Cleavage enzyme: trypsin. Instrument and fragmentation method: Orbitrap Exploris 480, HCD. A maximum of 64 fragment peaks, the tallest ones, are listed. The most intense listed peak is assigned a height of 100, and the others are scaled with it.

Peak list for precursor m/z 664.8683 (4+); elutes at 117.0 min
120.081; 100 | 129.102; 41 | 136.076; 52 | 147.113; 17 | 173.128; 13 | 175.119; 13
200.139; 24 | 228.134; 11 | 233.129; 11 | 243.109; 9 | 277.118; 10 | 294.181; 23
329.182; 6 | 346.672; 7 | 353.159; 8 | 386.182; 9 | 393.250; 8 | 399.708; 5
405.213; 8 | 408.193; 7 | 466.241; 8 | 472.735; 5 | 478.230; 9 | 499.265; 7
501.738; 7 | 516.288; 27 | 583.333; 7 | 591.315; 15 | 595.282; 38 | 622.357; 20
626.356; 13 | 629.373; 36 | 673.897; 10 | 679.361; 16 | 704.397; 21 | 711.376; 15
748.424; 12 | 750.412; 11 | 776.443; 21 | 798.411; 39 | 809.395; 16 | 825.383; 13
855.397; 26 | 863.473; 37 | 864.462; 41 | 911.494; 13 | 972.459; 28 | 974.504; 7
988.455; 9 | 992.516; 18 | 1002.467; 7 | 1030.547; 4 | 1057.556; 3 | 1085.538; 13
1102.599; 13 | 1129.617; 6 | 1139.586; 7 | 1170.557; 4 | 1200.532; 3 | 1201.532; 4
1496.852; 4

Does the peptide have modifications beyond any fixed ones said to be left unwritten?
No.

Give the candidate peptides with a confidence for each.
SDKFLIIPLHSLMPTVNQTQVFK
Certainty: confident, 99%
Lower-ranked matches: n/a

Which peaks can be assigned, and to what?
| m/z | ion |
|---|---|
| 147.113 | y1 +K |
| 294.181 | y2 +F |
| 393.250 | y3 +V |
| 622.357 | y5 +TQ |
| 750.412 | y6 +Q |
| 864.462 | y7 +N |
| 478.230 | b4 |
| 591.315 | b5 +L |
| 704.397 | b6 +I |
| 626.356 | b11^2 |
| 748.424 | b13^2 +LM |
| 129.102 | y1-H2O |
| 911.494 | y16-H2O^2 |
| 673.897 | b12-H2O^2 |
| 329.182 | int(TQV) |
| 679.361 | int(PLHSLM) |
| 120.081 | immonium F |

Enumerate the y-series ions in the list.
y1, y2, y3, y5, y6 and y7.